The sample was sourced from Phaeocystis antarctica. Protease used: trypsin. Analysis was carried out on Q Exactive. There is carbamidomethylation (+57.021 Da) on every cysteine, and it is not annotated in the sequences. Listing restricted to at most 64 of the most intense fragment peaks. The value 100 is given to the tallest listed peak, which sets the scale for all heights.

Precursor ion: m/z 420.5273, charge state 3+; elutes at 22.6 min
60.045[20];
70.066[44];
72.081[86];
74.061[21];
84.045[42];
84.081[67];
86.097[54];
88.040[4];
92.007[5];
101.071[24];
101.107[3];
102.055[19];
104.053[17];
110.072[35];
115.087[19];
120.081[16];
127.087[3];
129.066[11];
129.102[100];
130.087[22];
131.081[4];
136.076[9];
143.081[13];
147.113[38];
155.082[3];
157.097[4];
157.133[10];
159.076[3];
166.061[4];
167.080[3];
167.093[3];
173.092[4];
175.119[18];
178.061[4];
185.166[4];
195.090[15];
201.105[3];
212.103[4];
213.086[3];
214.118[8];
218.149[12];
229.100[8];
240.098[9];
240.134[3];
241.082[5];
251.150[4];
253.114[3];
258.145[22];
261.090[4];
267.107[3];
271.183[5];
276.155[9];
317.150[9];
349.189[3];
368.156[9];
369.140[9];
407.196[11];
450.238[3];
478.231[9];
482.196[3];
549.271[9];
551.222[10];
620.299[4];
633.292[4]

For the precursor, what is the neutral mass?
That works out to 1258.560 Da: (m/z − 1.00728) × 3.

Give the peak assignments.
y1-H2O: 129.102
Imm-K-NH3: 84.081
Imm-E-H2O: 84.045
y1: 147.113
Imm-H: 110.072
y2-H2O: 258.145
y1-NH3: 130.087
y1^2: 74.061
Imm-S: 60.045
Imm-E: 102.055
Imm-M: 104.053
b2: 195.090
y3: 407.196
b6-H2O: 551.222
y2: 276.155
y4: 478.231
y5: 549.271
internal AAA: 214.118
Imm-D: 88.040
y6: 620.299
Imm-K: 101.107
a2: 167.093
b5: 482.196

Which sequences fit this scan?
1. GHTDASAAAAMEK	99%

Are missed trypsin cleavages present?
There are none.